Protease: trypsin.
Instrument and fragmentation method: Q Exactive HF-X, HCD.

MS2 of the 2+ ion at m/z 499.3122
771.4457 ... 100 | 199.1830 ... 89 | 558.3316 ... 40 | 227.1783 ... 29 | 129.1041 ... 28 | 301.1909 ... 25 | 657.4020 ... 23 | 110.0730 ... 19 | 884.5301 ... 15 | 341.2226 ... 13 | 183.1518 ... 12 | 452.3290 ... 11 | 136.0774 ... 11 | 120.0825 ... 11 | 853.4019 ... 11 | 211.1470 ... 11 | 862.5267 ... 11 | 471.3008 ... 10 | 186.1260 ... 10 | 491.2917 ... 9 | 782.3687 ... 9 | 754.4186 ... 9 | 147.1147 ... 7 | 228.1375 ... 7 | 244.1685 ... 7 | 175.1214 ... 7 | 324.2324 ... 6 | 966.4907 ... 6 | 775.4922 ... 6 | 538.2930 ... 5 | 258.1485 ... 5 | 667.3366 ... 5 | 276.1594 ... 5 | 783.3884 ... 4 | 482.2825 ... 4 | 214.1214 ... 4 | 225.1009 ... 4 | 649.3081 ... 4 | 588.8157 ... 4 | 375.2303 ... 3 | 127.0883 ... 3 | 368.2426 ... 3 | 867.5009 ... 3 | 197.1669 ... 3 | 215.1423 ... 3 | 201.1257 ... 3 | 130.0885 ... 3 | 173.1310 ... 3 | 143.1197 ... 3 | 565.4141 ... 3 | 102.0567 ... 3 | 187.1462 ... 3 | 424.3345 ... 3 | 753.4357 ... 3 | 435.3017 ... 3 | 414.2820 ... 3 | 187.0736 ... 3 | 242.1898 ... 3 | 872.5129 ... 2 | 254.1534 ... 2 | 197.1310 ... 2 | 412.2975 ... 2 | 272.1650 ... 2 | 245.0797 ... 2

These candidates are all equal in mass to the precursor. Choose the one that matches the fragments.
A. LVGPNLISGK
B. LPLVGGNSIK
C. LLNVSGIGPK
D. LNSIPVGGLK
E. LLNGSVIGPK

C
b and y ions matched in the spectrum: 2 for A, 4 for B, 10 for C, 3 for D and 8 for E.

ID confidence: almost certain, 99%
Interpreted peaks:
147.1147 y1
244.1685 y2
301.1909 y3
471.3008 y5
558.3316 y6
657.4020 y7
771.4457 y8
884.5301 y9
227.1783 b2
341.2226 b3
129.1041 y1-H2O
130.0885 y1-NH3
753.4357 y8-H2O
754.4186 y8-NH3
867.5009 y9-NH3
199.1830 a2
186.1260 int. NV-CO
214.1214 int. NV
228.1375 int. LN
258.1485 int. SGI